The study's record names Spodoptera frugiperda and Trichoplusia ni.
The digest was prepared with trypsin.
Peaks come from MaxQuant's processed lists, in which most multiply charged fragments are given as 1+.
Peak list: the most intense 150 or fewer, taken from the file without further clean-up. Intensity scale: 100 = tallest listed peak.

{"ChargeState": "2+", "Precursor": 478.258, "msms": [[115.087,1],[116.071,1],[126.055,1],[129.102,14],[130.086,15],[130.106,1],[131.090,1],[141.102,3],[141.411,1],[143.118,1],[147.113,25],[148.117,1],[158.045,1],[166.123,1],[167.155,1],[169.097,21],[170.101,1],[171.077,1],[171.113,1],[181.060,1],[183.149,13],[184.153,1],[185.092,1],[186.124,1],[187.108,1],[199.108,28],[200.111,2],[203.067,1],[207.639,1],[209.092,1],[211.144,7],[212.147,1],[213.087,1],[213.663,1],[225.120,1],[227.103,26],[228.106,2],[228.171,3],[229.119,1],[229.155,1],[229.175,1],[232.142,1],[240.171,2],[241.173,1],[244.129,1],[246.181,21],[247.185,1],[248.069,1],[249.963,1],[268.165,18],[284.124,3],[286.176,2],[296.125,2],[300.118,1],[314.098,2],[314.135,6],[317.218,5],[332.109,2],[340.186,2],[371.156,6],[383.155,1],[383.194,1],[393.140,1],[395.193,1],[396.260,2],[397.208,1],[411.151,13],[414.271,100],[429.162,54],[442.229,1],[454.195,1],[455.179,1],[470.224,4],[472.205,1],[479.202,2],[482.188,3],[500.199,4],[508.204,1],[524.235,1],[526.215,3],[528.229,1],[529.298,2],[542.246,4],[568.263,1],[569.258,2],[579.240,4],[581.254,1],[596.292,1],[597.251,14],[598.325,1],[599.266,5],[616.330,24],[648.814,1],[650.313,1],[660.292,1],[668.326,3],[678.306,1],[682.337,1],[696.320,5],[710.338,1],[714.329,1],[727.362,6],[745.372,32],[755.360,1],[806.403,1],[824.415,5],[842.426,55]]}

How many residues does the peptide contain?
Residues: 9.

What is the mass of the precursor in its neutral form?
Neutral mass: 954.501 Da; formula: (m/z − 1.00728) × 2.

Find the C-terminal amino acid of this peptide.
Lysine, i.e. K.

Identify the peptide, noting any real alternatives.
LPESDPAVK
Estimated confidence: near certain, 99%

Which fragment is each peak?
y1-H2O+ 129.102
y1-NH3+ 130.086
y1-H2O+ M+1 130.106
y1-NH3+ M+1 131.090
int PA-CO 141.102
int AV-CO 143.118
y1+ 147.113
y1+ M+1 148.117
int PA 169.097
int PA M+1 170.101
int AV 171.113
a2+ 183.149
a2+ M+1 184.153
int DP-CO 185.092
int PE-CO 199.108
int PE-CO M+1 200.111
int SD 203.067
y4++ 207.639
int PE-H2O 209.092
b2+ 211.144
b2+ M+1 212.147
int DP 213.087
int PE 227.103
int PE M+1 228.106
y2-H2O+ 228.171
y2-NH3+ 229.155
y2-H2O+ M+1 229.175
y2+ 246.181
y2+ M+1 247.185
int PAV 268.165
int DPA 284.124
int PES-H2O 296.125
int SDP 300.118
int ESD-H2O 314.098
int PES 314.135
y3+ 317.218
int ESD 332.109
b3+ 340.186
int SDPA 371.156
int DPAV 383.194
y4-H2O+ 396.260
y4+ 414.271
int PESD 429.162
b5-H2O+ 524.235
int PESDP 526.215
y5+ 529.298
b5+ 542.246
int PESDPA 597.251
y6-H2O+ 598.325
y6+ 616.330
a7+ 682.337
b7+ 710.338
y7-H2O+ 727.362
y7+ 745.372
y8-H2O+ 824.415
y8+ 842.426